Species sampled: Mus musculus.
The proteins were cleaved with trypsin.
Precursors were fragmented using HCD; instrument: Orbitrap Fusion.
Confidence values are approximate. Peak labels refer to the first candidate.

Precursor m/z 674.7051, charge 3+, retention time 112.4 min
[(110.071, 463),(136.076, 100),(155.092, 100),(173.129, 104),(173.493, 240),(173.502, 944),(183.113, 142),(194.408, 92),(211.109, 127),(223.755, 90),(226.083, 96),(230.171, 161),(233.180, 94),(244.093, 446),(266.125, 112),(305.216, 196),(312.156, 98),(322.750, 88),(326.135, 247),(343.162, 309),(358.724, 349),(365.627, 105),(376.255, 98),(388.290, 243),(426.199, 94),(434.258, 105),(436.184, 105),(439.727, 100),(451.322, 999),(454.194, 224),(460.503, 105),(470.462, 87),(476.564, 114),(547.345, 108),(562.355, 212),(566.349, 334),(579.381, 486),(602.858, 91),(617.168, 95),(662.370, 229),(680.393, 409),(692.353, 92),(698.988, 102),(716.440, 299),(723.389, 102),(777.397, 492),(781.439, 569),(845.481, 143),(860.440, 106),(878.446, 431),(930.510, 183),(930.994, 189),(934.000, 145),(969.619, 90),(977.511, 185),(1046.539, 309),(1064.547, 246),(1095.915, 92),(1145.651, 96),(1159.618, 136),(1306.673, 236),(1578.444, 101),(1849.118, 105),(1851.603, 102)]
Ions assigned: 451.322 is y1 | 579.381 is y2 | 716.440 is y3 | 358.724 is y3^2 | 845.481 is y4 | 434.258 is b1 | 547.345 is b2 | 662.370 is b3 | 777.397 is b4 | 878.446 is b5 | 977.511 is b6 | 1064.547 is b7 | 1306.673 is b9 | 562.355 is y2-NH3 | 860.440 is b5-H2O | 1046.539 is b7-H2O | 1159.618 is b8-H2O | 266.125 is internal-HQ | 110.071 is imm H | 305.216 is cleaved tag
Assignment: (+304.21)-ELDDTVSLEHQK(+304.21) [0.99]
Chemical formula: C75[13C]14H146N18[15N]4O30
Mass error: +0.4 ppm
Cleavages seen: 11 of 11
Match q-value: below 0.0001
Protein's organism: Mus musculus
Order not shown by the fragments: none